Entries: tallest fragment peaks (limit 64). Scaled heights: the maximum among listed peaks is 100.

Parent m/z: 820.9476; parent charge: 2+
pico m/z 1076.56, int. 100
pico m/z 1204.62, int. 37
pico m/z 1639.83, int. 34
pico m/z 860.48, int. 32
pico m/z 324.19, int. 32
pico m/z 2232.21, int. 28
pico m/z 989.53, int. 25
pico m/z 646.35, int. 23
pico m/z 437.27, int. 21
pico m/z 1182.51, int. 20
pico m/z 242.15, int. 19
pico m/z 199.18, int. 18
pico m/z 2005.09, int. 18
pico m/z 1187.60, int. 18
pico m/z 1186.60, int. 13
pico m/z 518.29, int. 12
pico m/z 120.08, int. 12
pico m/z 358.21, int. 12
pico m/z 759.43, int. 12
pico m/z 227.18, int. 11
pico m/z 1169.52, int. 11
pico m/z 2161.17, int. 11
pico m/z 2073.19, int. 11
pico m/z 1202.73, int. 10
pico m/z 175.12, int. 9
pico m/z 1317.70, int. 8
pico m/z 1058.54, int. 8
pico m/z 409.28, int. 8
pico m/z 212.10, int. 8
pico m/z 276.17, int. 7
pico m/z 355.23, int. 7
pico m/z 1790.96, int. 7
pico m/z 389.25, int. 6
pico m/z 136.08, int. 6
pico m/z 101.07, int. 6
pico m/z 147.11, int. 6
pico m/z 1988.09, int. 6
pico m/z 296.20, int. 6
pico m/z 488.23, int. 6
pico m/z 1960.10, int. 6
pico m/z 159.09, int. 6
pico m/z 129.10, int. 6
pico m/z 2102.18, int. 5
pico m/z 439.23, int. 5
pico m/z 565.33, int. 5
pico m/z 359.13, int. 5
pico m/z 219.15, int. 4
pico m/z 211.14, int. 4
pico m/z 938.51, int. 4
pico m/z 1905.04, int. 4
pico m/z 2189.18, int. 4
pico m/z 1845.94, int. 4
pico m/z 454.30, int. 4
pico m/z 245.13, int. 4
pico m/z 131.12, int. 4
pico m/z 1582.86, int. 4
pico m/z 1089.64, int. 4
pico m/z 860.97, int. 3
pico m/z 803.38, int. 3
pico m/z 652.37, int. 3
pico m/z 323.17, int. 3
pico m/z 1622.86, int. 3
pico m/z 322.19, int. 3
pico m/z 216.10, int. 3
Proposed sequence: [Gln->pyro-Glu]-QVILQSETIQELTR - 0.99
PTMs: cyclisation to pyroglutamate on the N-terminus; Elemental formula: C71H121N19O25; Calculated mass: 1639.8781 Da; Precursor mass error: +1.6 ppm; Matched intensity: 61%; Bonds covered: 11 of 13; Measured neutral mass: 1639.881 Da; Order taken from the database: Q1-I3
Peak labels:
pico m/z 1076.56, int. 100 "y9"
pico m/z 1204.62, int. 37 "y10"
pico m/z 1639.83, int. 34 "?"
pico m/z 860.48, int. 32 "y7"
pico m/z 324.19, int. 32 "b3"
pico m/z 2232.21, int. 28 "?"
pico m/z 989.53, int. 25 "y8"
pico m/z 646.35, int. 23 "y5"
pico m/z 437.27, int. 21 "b4"
pico m/z 1182.51, int. 20 "?"
pico m/z 242.15, int. 19 "int(LQ)"
pico m/z 199.18, int. 18 "int(IL-CO)"
pico m/z 2005.09, int. 18 "?"
pico m/z 1187.60, int. 18 "y10-NH3"
pico m/z 1186.60, int. 13 "y10-H2O"
pico m/z 518.29, int. 12 "y4"
pico m/z 120.08, int. 12 "?"
pico m/z 358.21, int. 12 "?"
pico m/z 759.43, int. 12 "y6"
pico m/z 227.18, int. 11 "int(IL)"
pico m/z 1169.52, int. 11 "?"
pico m/z 2161.17, int. 11 "?"
pico m/z 2073.19, int. 11 "?"
pico m/z 1202.73, int. 10 "?"
pico m/z 175.12, int. 9 "y1"
pico m/z 1317.70, int. 8 "y11"
pico m/z 1058.54, int. 8 "y9-H2O"
pico m/z 409.28, int. 8 "a4"
pico m/z 212.10, int. 8 "?"
pico m/z 276.17, int. 7 "y2"
pico m/z 355.23, int. 7 "int(ILQ)"
pico m/z 1790.96, int. 7 "?"
pico m/z 389.25, int. 6 "y3"
pico m/z 136.08, int. 6 "?"
pico m/z 101.07, int. 6 "Imm-Q"
pico m/z 147.11, int. 6 "?"
pico m/z 1988.09, int. 6 "?"
pico m/z 296.20, int. 6 "a3"
pico m/z 488.23, int. 6 "?"
pico m/z 1960.10, int. 6 "?"
pico m/z 159.09, int. 6 "?"
pico m/z 129.10, int. 6 "?"
pico m/z 2102.18, int. 5 "?"
pico m/z 439.23, int. 5 "?"
pico m/z 565.33, int. 5 "b5"
pico m/z 359.13, int. 5 "?"
pico m/z 219.15, int. 4 "?"
pico m/z 211.14, int. 4 "?"
pico m/z 938.51, int. 4 "?"
pico m/z 1905.04, int. 4 "?"
pico m/z 2189.18, int. 4 "?"
pico m/z 1845.94, int. 4 "?"
pico m/z 454.30, int. 4 "int(VILQ)"
pico m/z 245.13, int. 4 "?"
pico m/z 131.12, int. 4 "?"
pico m/z 1582.86, int. 4 "?"
pico m/z 1089.64, int. 4 "?"
pico m/z 860.97, int. 3 "?"
pico m/z 803.38, int. 3 "?"
pico m/z 652.37, int. 3 "b6"
pico m/z 323.17, int. 3 "?"
pico m/z 1622.86, int. 3 "?"
pico m/z 322.19, int. 3 "?"
pico m/z 216.10, int. 3 "int(QS)"

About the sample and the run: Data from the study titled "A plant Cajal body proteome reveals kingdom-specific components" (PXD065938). Sample origin: Nicotiana benthamiana. The sample: material: leaf nuclear fractions and isolated Cajal bodies; extract: fluorescence-activated sorted nuclei and particles, crosslink reversed; method: label-free, Orbitrap Exploris 480, top20 HCD; pooled peak list. enzyme=trypsin. Multiply charged fragments may be listed at their singly charged m/z, since the data were charge-deconvoluted.